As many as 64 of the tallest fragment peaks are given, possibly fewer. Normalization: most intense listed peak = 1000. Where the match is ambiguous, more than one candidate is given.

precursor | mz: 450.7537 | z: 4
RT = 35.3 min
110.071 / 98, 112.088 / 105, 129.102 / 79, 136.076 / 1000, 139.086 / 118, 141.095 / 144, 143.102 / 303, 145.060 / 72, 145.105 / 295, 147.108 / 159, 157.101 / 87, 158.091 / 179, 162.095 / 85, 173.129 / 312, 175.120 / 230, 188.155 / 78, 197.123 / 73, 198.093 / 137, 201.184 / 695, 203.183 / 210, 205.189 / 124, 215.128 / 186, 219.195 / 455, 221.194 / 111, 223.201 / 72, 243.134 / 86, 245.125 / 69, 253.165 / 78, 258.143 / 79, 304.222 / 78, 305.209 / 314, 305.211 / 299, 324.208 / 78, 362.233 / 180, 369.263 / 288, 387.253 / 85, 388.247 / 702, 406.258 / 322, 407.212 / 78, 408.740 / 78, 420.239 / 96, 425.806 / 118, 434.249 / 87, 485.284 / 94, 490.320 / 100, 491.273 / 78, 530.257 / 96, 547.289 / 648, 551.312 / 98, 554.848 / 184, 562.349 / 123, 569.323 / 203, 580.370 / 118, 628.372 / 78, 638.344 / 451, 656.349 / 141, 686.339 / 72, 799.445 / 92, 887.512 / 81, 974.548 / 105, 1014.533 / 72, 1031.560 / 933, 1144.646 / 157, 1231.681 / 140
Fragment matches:
| m/z | ion |
|---|---|
| 112.09 | Imm-R-NH3 |
| 136.08 | Imm-Y |
| 145.06 | int. GS |
| 158.09 | y1-NH3 |
| 175.12 | y1 |
| 245.13 | y2-NH3 |
| 258.14 | int. SLG |
| 305.21 | whole tag |
| 406.26 | b1 |
| 408.74 | y7^2 |
| 530.26 | y5-NH3 |
| 547.29 | y5 |
| 551.31 | b2-H2O |
| 569.32 | b2 |
| 628.37 | a3 |
| 638.34 | b3-H2O |
| 656.35 | b3 |
| 799.45 | y7-NH3 |
| 887.51 | y8 |
| 974.55 | y9 |
| 1014.53 | y10-NH3 |
| 1031.56 | y10 |
| 1144.65 | y11 |
| 1231.68 | y12 |
Best hit: [iTRAQ8plex]-TYSLGSALRPSTSR
Posterior probability: 0.99
Calculated mass: 1798.9844 Da | Explained intensity: 45% | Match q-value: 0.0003 | Source protein: Vimentin (VIM, P08670) | Position in protein: 37-50 | Measured neutral mass: 1798.986 Da | Order not fixed by the main ion series: L8-R9, P10-S13

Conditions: The sample comes from Homo sapiens. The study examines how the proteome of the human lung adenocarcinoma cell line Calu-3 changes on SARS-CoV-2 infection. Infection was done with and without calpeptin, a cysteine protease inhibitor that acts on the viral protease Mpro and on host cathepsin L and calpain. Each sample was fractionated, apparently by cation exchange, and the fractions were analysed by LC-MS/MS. The sample: strain: Calu-3; material: cells. The proteins had been digested by trypsin. The mass spectrometer used for acquisition was TripleTOF 5600.